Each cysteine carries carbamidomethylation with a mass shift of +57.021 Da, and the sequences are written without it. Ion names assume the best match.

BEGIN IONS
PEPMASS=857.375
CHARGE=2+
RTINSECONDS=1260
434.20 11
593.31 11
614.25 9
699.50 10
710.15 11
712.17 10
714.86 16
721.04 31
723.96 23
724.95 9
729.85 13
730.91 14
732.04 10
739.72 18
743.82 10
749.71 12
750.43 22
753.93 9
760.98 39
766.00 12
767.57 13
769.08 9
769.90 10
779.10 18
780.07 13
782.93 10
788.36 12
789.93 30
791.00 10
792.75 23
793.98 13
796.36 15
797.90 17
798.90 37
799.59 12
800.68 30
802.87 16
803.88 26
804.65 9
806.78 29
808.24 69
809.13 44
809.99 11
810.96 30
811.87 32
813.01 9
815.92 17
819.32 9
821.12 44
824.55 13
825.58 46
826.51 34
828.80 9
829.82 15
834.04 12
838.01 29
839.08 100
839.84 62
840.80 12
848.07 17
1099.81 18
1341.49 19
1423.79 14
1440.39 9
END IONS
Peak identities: 434.20 y4 | 614.25 y11^2 | 721.04 y13^2 | 750.43 a6 | 1341.49 y12
Candidate peptides:
1) SWVNQM(+31.99)ESQTGEASK [30%]
2) something unlisted [70%]

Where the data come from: Experimental condition: organism: Homo sapiens; material: aortic valve tissue extracellular vesicles. Digestion protease: trypsin. Data were collected with CID fragmentation on Orbitrap Fusion Lumos. Fragments were measured at unit resolution, so match them within 0.5 m/z.